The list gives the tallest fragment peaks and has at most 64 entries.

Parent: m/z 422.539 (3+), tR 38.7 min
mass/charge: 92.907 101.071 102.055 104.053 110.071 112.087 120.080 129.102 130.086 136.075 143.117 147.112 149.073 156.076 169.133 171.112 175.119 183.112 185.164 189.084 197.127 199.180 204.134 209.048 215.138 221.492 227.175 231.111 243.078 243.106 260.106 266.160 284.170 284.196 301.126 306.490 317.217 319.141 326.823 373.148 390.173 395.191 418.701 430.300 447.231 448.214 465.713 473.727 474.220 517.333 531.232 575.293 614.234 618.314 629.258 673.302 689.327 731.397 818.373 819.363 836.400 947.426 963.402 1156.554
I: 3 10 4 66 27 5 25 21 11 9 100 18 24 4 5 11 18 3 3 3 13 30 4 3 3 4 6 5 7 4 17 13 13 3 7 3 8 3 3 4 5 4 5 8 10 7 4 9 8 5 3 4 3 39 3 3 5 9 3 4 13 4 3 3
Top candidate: GLMQFNQYHK (firm)
PTMs: none
Molecular formula: C57H84N16O15S
Explained intensity: 60%
Bond coverage: 7 of 9
From protein: Bifunctional uridylyltransferase/uridylyl-removing enzyme (glnD, A0A0K2GAR8)
Residues: 448-457
Organism: Nitrospira moscoviensis
Precursor neutral mass: 1264.595 Da
Residues whose order the peaks leave open: G1-L2, M3-Q4
Peaks accounted for:
101.071: imm Q
104.053: imm M
110.071: imm H
120.080: imm F
129.102: y1-H2O
130.086: y1-NH3
136.075: imm Y
143.117: a2
147.112: y1
171.112: b2
243.106: int. NQ
260.106: int. MQ
266.160: y2-H2O
284.170: y2
301.126: int. YH
390.173: int. QFN
418.701: y6²⁺
447.231: y3
474.220: y7-NH3²⁺
575.293: y4
673.302: b6-H2O
689.327: y5
819.363: y6-NH3
836.400: y6
947.426: y7-NH3
Likely also present: ILGLSADR/2 at m/z 422.75, with y1 175.119, b2 227.175, b3 284.196, y4 448.214, y6 618.314, y7 731.397

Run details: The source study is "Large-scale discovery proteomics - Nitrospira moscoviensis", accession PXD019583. Sampled organism(s): Nitrospira moscoviensis. Conditions of this sample: run type: fraction series; strain: M-1; genome: NZ_CP011801.1; material: cells; medium: NOB mineral salts medium with nitrite; setting: membrane bioreactor, steady state; extract: soluble protein fraction, high pH reversed-phase fractionated; fraction: high pH fraction 5. Protein cleavage by trypsin. Mass spectrometer used: Q Exactive.